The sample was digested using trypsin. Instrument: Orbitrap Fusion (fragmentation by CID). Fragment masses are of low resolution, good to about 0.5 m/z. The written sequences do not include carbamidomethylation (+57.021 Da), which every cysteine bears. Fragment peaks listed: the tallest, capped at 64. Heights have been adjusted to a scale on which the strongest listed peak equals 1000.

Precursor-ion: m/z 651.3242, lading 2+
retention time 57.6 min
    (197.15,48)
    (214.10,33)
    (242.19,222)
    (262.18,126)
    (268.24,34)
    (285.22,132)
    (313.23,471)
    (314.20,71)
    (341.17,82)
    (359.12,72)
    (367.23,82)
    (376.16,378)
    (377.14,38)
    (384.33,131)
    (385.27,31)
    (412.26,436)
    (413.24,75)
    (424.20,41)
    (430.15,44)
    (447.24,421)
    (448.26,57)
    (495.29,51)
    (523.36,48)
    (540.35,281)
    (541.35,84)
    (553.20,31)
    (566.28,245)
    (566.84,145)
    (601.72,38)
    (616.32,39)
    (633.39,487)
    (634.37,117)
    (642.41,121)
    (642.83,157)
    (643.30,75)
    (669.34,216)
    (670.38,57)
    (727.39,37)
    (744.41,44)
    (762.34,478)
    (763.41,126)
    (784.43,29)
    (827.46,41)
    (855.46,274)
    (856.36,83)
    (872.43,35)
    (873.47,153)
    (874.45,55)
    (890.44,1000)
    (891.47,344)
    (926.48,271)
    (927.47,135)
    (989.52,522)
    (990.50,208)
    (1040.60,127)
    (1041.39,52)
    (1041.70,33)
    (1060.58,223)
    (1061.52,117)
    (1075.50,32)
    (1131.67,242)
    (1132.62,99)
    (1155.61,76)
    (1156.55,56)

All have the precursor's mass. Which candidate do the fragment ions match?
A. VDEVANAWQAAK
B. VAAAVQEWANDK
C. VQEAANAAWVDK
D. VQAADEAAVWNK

Option B, VAAAVQEWANDK. Looking at matched b and y ions, we get 3 for A, 21 for B, 5 for C and 5 for D.

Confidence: 99%
What each peak is: 214.10 -> a3; 242.19 -> b3; 262.18 -> y2; 285.22 -> a4; 313.23 -> b4; 359.12 -> y3-NH3; 376.16 -> y3; 377.14 -> y3 isotope; 384.33 -> a5; 412.26 -> b5; 413.24 -> b5 isotope; 430.15 -> y4-NH3; 447.24 -> y4; 448.26 -> y4 isotope; 495.29 -> y8(2+); 523.36 -> b6-NH3; 540.35 -> b6; 541.35 -> b6 isotope; 566.28 -> y10(2+); 616.32 -> y5-NH3; 633.39 -> y5; 634.37 -> y5 isotope; 642.41 -> p-H2O(2+); 669.34 -> b7; 670.38 -> b7 isotope; 744.41 -> y6-H2O; 762.34 -> y6; 763.41 -> y6 isotope; 827.46 -> a8; 855.46 -> b8; 856.36 -> b8 isotope; 872.43 -> y7-H2O; 873.47 -> y7-NH3; 874.45 -> y7-NH3 isotope; 890.44 -> y7; 891.47 -> y7 isotope; 926.48 -> b9; 927.47 -> b9 isotope; 989.52 -> y8; 990.50 -> y8 isotope; 1040.60 -> b10; 1060.58 -> y9; 1061.52 -> y9 isotope; 1131.67 -> y10; 1132.62 -> y10 isotope; 1155.61 -> b11; 1156.55 -> b11 isotope